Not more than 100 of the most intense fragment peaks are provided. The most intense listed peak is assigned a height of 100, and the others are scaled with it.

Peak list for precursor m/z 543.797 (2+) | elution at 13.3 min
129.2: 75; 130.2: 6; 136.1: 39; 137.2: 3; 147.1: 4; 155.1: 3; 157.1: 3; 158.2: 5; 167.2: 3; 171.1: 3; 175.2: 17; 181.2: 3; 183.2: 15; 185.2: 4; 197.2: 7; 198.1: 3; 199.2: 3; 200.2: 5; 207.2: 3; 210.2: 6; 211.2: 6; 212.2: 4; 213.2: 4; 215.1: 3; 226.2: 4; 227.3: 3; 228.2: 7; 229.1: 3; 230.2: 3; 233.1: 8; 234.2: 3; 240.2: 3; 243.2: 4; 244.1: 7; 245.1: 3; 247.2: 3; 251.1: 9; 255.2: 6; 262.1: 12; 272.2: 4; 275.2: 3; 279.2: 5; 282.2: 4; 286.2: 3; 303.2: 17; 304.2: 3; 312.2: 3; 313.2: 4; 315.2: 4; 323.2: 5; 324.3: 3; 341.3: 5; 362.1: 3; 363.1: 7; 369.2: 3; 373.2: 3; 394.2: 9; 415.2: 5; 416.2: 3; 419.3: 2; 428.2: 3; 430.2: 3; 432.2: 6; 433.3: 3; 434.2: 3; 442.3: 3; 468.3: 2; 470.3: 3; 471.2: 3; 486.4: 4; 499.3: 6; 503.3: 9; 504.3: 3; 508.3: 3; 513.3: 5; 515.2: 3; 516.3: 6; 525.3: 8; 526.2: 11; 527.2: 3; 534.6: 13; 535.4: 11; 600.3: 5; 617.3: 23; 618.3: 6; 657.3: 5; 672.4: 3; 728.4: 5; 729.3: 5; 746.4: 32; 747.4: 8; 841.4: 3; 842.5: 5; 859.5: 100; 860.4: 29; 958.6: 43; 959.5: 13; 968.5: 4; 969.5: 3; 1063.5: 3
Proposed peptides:
- KVLENAEGAR	99%
Modified residues: none
Matched intensity: 46%
Cleavages seen: 8 of 9
Order not shown by the fragments: G8-A9
Fragment annotation: 859.5 [y8], 958.6 [y9], 746.4 [y7], 860.4 [y8 iso1], 617.3 [y6], 303.2 [y3], 175.2 [y1], 959.5 [y9 iso1], 534.6 [precursor-H2O²⁺], 503.3 [y5], 747.4 [y7 iso1], 432.2 [y4], 211.2 [b2-NH3], 618.3 [y6 iso1], 210.2 [b2-H2O], 200.2 [a2], 415.2 [y4-NH3], 728.4 [y7-H2O], 341.3 [b3], 323.2 [b3-H2O], 842.5 [y8-NH3], 600.3 [y6-NH3], 286.2 [y3-NH3], 442.3 [a4], 470.3 [b4], 504.3 [y5 iso1]

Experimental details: The sample was sourced from Homo sapiens. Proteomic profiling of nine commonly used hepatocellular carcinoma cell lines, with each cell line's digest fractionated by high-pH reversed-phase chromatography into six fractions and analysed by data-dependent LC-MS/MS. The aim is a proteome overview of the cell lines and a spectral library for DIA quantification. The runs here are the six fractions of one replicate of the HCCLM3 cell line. Sample conditions: run type: fraction series; strain: HCCLM3; material: cultured cells; health: hepatocellular carcinoma; medium: DMEM with 10% fetal bovine serum; extract: whole-cell lysate tryptic peptides, high-pH reversed-phase fractionated; fraction: 1. The digestion used trypsin. Fragmentation was carried out by HCD, with Q Exactive HF as the instrument. The fragment scans are low resolution (about ±0.5 m/z).